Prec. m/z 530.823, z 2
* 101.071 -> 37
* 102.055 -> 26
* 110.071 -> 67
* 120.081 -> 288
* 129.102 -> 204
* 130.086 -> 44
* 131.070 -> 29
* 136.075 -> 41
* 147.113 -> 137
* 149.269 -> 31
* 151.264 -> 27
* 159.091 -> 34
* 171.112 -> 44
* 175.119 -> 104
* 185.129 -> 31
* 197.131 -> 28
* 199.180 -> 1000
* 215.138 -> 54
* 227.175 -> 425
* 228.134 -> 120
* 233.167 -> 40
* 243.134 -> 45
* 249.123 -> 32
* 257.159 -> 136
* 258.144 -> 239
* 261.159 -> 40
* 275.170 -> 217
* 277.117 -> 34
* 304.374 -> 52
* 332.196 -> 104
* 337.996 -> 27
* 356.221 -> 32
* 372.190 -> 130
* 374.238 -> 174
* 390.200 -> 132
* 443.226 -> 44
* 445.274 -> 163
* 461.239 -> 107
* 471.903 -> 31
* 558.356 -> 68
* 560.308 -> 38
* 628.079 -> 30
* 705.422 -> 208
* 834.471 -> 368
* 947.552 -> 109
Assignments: 147.113 (y(1)), 275.170 (y(2)), 374.238 (y(3)), 445.274 (y(4)), 558.356 (y(5)), 705.422 (y(6)), 834.471 (y(7)), 947.552 (y(8)), 227.175 (b(2)), 356.221 (b(3)), 129.102 (y(1)-H2O), 130.086 (y(1)-NH3), 257.159 (y(2)-H2O), 258.144 (y(2)-NH3), 199.180 (a(2)), 171.112 (int(AV)), 185.129 (int(LA)), 215.138 (int(LE-CO)), 228.134 (int(VQ)), 243.134 (int(LE)), 249.123 (int(EF-CO)), 261.159 (int(FL)), 277.117 (int(EF)), 332.196 (int(FLA)), 372.190 (int(LEF-H2O)), 390.200 (int(LEF)), 461.239 (int(EFLA)), 101.071 (Imm-Q), 102.055 (Imm-E), 120.081 (Imm-F)
Ranked matches:
1. ILEFLAVQK (prob. 99%)
Modifications: none
Monoisotopic mass: 1059.6328 Da
Backbone bonds with an ion: 8 of 8
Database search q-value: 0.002
Neutral mass: 1059.631 Da

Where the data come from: The sample is from Prorocentrum donghaiense. Sample details: material: cells (field phytoplankton); setting: coastal sea, dinoflagellate bloom area; extract: tryptic peptides, high-pH reversed-phase fraction. Cleavage enzyme: trypsin. The fragmentation method was HCD, and the measurements were made on Q Exactive HF.